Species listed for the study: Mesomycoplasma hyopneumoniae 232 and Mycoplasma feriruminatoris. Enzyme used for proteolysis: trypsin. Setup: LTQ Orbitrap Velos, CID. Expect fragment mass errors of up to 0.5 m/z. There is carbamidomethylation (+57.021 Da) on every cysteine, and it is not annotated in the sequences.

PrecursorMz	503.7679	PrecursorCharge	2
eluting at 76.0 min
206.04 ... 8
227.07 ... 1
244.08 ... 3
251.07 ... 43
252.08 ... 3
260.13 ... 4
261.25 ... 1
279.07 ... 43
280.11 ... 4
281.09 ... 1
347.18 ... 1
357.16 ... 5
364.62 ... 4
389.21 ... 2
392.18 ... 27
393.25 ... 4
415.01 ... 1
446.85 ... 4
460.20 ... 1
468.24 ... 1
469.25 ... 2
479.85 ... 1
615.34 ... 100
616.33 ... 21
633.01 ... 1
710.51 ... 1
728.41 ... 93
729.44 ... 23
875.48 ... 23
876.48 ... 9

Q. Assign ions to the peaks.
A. [(389.21, "y3"), (260.13, "y4(2+)"), (615.34, "y5"), (728.41, "y6"), (364.62, "y6(2+)"), (875.48, "y7"), (279.07, "b2"), (392.18, "b3"), (251.07, "a2"), (393.25, "b3 M+1"), (616.33, "y5 M+1"), (729.44, "y6 M+1"), (876.48, "y7 M+1")]

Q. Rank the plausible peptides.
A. MFLPELEK (firm, 99%)

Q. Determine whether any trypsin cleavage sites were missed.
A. Zero.

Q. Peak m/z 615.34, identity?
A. It is y5 at m/z 615.34: the last 5 residues (PELEK), charge 1+.